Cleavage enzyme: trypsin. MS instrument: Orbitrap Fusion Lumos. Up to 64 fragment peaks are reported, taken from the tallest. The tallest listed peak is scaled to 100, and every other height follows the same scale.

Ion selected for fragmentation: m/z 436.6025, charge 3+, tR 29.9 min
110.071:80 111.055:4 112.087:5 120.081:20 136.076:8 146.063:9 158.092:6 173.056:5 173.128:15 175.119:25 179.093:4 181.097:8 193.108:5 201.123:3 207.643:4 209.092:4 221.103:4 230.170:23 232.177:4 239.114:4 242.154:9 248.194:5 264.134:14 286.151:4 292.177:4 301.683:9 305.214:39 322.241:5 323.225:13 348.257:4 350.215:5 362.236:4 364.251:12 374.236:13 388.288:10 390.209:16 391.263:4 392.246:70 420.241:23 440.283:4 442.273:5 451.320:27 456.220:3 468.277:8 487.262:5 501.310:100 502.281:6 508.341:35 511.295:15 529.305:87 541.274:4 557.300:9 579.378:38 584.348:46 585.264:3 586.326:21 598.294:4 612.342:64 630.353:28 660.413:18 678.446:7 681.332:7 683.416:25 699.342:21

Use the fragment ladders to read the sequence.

With a charge of 3+, the precursor at m/z 436.6025 amounts to 1306.786 Da as a neutral molecule.

Starting from water plus a proton (19.018), the y series reads from the C-terminus:
y1 451.320: +432.302 = K(+304.21)
y2 508.341: +57.021 = G
y3 579.378: +71.037 = A
y4 678.446: +99.068 = V
Difference between MH+ and the last y ion: 629.35 = residues left unassigned

Take a proton (1.007) as the start and read the b series from the N-terminus:
b1 392.246: +391.239 = S with the terminal +304.21
b2 529.305: +137.059 = H
b3 630.353: +101.048 = T

The matching sequence is (+304.21)-SHTVAGK(+304.21), which has a calculated mass of 1306.785 Da.

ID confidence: 99%
Annotation:
ion	m/z
imm. H	110.071
internal TV-CO	173.128
internal TV	201.123
internal HT-H2O	221.103
internal HT	239.114
cleaved tag	305.214
a1	364.251
b1	392.246
b6-H2O^2	420.241
y1	451.320
a2	501.310
y2	508.341
b2-H2O	511.295
b2	529.305
y3	579.378
b3-H2O	612.342
b3	630.353
y4	678.446